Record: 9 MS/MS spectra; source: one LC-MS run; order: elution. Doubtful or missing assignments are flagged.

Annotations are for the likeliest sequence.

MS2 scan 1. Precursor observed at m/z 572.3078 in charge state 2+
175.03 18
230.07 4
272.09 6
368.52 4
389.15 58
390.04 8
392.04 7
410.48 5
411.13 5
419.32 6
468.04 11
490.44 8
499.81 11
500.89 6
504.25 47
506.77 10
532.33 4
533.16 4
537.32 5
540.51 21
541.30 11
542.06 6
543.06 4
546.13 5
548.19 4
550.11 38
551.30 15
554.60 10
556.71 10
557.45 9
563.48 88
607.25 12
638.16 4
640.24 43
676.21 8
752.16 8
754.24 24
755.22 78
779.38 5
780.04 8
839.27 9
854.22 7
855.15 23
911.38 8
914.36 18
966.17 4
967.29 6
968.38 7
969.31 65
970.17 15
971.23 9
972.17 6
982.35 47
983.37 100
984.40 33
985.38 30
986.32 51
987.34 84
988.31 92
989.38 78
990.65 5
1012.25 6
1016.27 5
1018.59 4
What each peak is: {"parent-H2O++": 563.48, "b6": 969.31, "b4": 754.24, "b5": 855.15, "y1": 175.03, "b6 isotope": 970.17, "b3": 607.25, "y6": 752.16, "b1": 392.04, "y2-NH3": 272.09, "y4": 537.32, "y5": 638.16}
Match: [+304.2054]-SNTFTNR - medium

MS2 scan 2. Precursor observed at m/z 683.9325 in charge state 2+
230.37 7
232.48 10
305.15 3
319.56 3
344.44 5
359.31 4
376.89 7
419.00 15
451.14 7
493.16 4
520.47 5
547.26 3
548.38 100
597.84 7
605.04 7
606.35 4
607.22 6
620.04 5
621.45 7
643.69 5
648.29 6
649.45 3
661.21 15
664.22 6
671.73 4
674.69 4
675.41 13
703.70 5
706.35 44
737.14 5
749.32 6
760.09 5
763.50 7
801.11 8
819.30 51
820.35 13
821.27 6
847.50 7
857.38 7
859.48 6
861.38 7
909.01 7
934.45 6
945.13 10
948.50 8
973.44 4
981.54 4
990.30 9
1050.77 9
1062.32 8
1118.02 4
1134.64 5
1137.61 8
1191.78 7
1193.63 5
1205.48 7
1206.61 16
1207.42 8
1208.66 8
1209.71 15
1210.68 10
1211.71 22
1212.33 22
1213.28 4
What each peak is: {"y2": 548.38, "b5": 819.30, "b4": 706.35, "b1": 419.00, "y3": 661.21, "b5 isotope": 820.35, "y6": 948.50, "y1": 451.14, "y5": 847.50, "b3": 607.22}
Match: [+304.2054]-NTSVLPK[+304.2054] - fairly high
Protein: Uncharacterized protein YGR130C (YGR130C, P53278); Protein's organism: Saccharomyces cerevisiae

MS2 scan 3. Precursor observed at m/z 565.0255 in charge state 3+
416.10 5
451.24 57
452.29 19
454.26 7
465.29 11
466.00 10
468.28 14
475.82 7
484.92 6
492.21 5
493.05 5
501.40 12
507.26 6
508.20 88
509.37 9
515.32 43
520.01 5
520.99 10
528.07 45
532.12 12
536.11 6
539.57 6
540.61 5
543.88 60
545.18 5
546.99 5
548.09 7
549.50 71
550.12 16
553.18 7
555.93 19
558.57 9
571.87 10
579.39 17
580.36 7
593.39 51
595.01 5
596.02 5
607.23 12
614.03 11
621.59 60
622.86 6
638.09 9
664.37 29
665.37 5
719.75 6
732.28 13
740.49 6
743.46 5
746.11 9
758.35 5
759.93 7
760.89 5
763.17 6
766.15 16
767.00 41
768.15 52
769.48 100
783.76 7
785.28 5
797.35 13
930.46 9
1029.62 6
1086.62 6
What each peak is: -
Match: no confident match

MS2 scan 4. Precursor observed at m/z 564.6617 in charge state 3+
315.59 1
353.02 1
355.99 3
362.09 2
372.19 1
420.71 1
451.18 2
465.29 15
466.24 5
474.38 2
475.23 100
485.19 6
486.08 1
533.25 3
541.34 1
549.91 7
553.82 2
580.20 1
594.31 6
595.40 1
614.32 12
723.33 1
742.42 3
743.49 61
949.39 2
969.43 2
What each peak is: -
Match: no confident match

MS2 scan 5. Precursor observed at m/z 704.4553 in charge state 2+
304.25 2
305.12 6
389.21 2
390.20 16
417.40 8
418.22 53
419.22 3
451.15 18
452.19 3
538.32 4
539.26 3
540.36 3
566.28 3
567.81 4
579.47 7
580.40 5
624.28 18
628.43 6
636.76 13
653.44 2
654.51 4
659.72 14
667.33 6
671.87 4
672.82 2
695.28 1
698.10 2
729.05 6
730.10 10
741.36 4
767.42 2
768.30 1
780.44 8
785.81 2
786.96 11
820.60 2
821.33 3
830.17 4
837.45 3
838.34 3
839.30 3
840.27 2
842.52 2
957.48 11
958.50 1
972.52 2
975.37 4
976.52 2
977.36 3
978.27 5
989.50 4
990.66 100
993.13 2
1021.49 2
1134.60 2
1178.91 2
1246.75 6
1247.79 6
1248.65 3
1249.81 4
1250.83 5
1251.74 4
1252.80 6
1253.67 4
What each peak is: {"y6": 990.66, "b1": 418.22, "y1": 451.15, "a1": 390.20, "b6": 957.48, "y4": 780.44, "b3": 628.43, "y3": 667.33, "b4": 741.36, "b1 isotope": 419.22, "y1 isotope": 452.19, "y2": 566.28, "b5": 842.52, "y6-H2O": 972.52, "b6 isotope": 958.50}
Match: [+304.2054]-IPIITDK[+304.2054] - medium

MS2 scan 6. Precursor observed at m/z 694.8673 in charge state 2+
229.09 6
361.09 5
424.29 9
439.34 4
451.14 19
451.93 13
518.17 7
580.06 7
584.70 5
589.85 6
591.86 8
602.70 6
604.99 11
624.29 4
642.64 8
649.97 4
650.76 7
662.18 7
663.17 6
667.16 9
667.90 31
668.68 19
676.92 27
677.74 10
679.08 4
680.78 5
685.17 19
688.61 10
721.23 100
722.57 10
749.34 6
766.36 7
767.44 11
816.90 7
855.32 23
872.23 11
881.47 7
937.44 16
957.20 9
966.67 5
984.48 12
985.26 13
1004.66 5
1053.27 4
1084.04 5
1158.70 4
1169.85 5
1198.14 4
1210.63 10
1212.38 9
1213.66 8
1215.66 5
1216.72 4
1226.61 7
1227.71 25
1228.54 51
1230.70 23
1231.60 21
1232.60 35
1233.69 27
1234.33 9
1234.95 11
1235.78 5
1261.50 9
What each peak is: {"y5": 721.23, "y7": 937.44, "b4": 767.44, "a1": 424.29, "b5": 881.47, "b4-H2O": 749.34, "y2": 361.09}
Match: [+304.2054]-FTDVNFWR - low

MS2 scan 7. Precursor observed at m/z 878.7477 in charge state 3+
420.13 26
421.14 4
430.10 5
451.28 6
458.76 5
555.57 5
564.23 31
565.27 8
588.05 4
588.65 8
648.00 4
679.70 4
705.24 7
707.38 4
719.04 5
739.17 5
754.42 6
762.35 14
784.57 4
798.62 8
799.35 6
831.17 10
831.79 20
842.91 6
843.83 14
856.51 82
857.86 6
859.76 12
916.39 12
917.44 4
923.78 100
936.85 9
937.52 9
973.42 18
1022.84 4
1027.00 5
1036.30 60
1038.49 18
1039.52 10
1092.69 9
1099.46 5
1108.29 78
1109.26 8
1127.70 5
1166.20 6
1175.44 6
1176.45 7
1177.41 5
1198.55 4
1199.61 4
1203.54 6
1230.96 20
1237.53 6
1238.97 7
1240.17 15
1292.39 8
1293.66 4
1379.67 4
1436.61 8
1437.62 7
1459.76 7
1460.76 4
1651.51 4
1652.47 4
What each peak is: -
Match: unidentified

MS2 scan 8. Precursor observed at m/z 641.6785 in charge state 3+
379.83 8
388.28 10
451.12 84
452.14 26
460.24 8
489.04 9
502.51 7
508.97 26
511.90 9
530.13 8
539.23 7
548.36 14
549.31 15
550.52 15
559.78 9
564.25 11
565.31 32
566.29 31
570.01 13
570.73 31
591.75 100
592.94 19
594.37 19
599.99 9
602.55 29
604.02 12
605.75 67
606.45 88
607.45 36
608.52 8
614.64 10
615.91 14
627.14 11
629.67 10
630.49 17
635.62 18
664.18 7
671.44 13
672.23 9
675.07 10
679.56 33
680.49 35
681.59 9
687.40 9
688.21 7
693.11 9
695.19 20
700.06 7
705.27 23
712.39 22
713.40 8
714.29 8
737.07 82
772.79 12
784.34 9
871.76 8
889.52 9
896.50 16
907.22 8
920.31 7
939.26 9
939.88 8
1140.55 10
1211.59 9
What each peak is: -
Match: no peptide assigned

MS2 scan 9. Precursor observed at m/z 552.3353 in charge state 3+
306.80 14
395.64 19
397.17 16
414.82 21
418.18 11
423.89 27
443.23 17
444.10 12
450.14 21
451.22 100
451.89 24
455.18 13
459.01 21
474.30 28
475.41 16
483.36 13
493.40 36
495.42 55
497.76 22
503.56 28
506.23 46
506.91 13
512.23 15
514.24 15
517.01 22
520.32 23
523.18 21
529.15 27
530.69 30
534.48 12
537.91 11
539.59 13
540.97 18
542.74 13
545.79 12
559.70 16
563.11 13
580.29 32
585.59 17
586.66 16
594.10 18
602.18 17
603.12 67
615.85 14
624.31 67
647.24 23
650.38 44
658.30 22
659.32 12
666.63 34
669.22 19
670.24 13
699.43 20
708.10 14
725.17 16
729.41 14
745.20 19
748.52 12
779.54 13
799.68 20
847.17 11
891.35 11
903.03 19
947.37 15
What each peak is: -
Match: unknown

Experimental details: Sample: Saccharomyces cerevisiae. Yeast digests labelled with TMTpro following the SL-TMT protocol; analysed on Orbitrap Fusion/Fusion Lumos by real-time search SPS-MS3 or high-resolution MS2. Proteolytic enzyme: trypsin. These are CID spectra. Fragment m/z values are accurate only to about 0.5.